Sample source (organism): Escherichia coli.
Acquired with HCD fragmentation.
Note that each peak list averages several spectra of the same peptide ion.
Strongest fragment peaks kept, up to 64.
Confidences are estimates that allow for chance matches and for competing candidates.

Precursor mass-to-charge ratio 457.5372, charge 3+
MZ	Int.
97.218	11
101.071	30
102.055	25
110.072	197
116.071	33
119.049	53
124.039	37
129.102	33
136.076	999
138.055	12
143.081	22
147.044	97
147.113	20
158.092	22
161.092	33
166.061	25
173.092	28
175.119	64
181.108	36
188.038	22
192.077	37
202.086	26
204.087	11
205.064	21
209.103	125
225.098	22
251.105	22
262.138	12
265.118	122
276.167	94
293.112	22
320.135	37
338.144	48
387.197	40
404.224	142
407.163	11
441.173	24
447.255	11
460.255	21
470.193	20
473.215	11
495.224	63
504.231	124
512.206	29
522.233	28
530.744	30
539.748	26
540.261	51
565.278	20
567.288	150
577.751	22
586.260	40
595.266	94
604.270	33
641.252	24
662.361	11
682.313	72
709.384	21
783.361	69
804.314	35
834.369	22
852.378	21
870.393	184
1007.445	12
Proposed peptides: {"YEAHSTDYQTR": "secure"}
Mods: none
Bond coverage: 10 of 10
Source protein: D-tagatose-1,6-bisphosphate aldolase subunit GatZ (gatZ, P0C8J8)
Organism: Escherichia coli
Stretches of unproven order: none
Peak labels:
m/z 175.119: y1
m/z 276.167: y2
m/z 404.224: y3
m/z 567.288: y4
m/z 682.313: y5
m/z 783.361: y6
m/z 870.393: y7
m/z 1007.445: y8
m/z 504.231: y8 2+
m/z 539.748: y9 2+
m/z 604.270: y10 2+
m/z 293.112: b2
m/z 251.105: b4 2+
m/z 804.314: b7
m/z 158.092: y1-NH3
m/z 387.197: y3-NH3
m/z 852.378: y7-H2O
m/z 495.224: y8-H2O 2+
m/z 530.744: y9-H2O 2+
m/z 595.266: y10-H2O 2+
m/z 265.118: a2
m/z 181.108: int AH-CO
m/z 209.103: int AH
m/z 225.098: int HS
m/z 320.135: int EAH-H2O
m/z 338.144: int EAH
m/z 441.173: int HSTD
m/z 101.071: Q immonium
m/z 102.055: E immonium
m/z 110.072: H immonium
m/z 136.076: Y immonium